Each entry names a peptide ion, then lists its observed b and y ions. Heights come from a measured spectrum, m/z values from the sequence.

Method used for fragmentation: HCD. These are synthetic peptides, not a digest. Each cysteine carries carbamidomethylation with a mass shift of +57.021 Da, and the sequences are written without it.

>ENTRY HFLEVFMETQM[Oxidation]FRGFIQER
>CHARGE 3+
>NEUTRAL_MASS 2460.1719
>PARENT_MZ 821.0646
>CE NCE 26
mass/charge	Relative intensity	label
175.119	170	y1+
285.135	839	b2+
304.162	54	y2+
387.203	171	b6++
398.219	148	b3+
527.261	78	b4+
600.303	61	y9++
626.330	84	b5+
844.898	61	y13++
918.432	283	y14++
967.966	189	y15++
1032.488	407	y16++
1033.481	253	b8+
1089.030	999	y17++
1162.564	433	y18++

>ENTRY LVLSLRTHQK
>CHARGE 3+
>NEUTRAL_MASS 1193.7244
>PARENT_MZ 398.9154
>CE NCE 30
mass/charge	Relative intensity	label
147.113	87	y1+
213.160	93	b2+
275.171	46	y2+
412.230	18	y3+
435.251	113	y7++
491.793	999	y8++
513.278	28	y4+
541.327	280	y9++
869.495	39	y7+

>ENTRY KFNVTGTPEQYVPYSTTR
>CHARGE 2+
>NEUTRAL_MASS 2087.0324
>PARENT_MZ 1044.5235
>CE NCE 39
mass/charge	Relative intensity	label
175.119	352	y1+
276.167	224	y2+
276.171	224	b2+
377.214	84	y3+
390.214	161	b3+
464.246	132	y4+
489.282	122	b4+
590.330	44	b5+
627.310	54	y5+
647.351	44	b6+
724.362	999	y6+
731.372	35	b13++
748.399	59	b7+
823.431	233	y7+
986.494	201	y8+
1114.553	202	y9+
1243.595	51	y10+
1340.648	594	y11+
1441.696	30	y12+
1498.717	92	y13+
1599.765	52	y14+

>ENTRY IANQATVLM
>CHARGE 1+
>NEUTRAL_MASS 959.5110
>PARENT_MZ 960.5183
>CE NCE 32
mass/charge	Relative intensity	label
185.128	507	b2+
263.142	336	y2+
299.171	894	b3+
427.230	999	b4+
498.267	720	b5+
599.315	458	b6+
698.383	451	b7+

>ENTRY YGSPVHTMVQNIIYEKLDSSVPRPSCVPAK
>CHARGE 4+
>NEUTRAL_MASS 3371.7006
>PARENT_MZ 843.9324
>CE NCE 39
mass/charge	Relative intensity	label
147.113	623	y1+
218.150	190	y2+
221.092	272	b2+
308.124	160	b3+
315.203	999	y3+
414.271	100	y4+
607.785	124	b11++
641.304	125	b6+
642.840	122	y12++
700.354	131	y13++
756.896	152	y14++
758.387	156	y7+
820.943	177	y15++
873.392	154	b8+
885.464	164	y16++
966.996	194	y17++
972.461	325	b9+
1011.540	441	y9+
1100.519	258	b10+
1214.562	349	b11+
1284.673	210	y12+
1327.646	135	b12+
1399.700	245	y13+
1512.784	182	y14+

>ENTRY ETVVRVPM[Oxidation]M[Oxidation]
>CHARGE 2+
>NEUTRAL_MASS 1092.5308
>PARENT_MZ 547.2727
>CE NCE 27
mass/charge	Relative intensity	label
166.053	350	y1+
231.098	161	b2+
313.089	105	y2+
330.166	94	b3+
382.693	31	y6++
410.141	999	y3+
429.234	19	b4+
432.228	93	y7++
464.750	9	b8++
482.751	19	y8++
509.210	180	y4+
585.336	161	b5+
665.311	596	y5+
684.404	369	b6+
764.379	567	y6+
781.457	21	b7+
863.448	378	y7+
928.492	111	b8+
964.495	23	y8+